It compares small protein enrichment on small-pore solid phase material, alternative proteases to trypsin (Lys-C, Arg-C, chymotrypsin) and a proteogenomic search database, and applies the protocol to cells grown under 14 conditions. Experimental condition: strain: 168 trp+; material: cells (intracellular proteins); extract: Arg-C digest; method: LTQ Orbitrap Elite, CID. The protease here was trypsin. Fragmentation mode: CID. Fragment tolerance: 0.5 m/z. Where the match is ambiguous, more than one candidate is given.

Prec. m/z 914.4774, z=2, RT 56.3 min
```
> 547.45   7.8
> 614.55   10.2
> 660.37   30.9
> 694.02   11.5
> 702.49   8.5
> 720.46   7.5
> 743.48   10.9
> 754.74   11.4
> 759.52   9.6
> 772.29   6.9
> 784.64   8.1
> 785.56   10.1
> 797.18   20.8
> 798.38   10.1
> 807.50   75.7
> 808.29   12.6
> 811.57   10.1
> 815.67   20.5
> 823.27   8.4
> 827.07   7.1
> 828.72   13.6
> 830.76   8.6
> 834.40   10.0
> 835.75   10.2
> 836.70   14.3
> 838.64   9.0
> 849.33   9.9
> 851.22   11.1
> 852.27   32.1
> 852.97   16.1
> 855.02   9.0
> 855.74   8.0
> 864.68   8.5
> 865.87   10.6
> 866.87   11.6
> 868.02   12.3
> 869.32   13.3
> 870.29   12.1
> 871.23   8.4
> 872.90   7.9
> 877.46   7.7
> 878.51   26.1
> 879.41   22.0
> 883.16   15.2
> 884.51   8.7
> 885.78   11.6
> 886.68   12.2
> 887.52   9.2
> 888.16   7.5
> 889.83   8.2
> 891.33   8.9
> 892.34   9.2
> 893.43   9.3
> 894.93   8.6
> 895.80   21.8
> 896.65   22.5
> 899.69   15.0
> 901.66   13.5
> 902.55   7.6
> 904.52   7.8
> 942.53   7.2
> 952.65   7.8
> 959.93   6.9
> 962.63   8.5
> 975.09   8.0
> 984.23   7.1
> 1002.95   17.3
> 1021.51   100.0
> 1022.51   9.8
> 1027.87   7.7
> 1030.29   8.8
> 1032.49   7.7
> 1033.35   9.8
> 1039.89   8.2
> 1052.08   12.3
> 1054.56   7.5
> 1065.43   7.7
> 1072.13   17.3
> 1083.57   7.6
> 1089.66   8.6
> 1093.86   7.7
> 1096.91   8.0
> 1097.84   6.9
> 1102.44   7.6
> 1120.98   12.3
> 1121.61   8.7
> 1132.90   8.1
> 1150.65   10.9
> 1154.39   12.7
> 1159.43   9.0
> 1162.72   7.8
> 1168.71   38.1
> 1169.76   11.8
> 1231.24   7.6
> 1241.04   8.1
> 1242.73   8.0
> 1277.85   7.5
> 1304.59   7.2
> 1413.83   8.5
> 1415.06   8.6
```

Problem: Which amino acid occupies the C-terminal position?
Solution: M = methionine.

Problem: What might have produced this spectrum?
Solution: SKIAFLFPGQGSQFIGM
How sure: confident, 99%

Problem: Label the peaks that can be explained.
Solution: 547.45 -> b_5, 660.37 -> b_6, 807.50 -> b_7, 904.52 -> b_8, 1021.51 -> y_10, 1022.51 -> y_10 iso1, 1089.66 -> b_10, 1168.71 -> y_11, 1169.76 -> y_11 iso1

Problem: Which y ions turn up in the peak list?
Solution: y10 and y11.

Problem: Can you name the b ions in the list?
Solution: b5, b6, b7, b8 and b10.

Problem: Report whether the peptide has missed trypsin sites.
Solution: 1, namely after K2.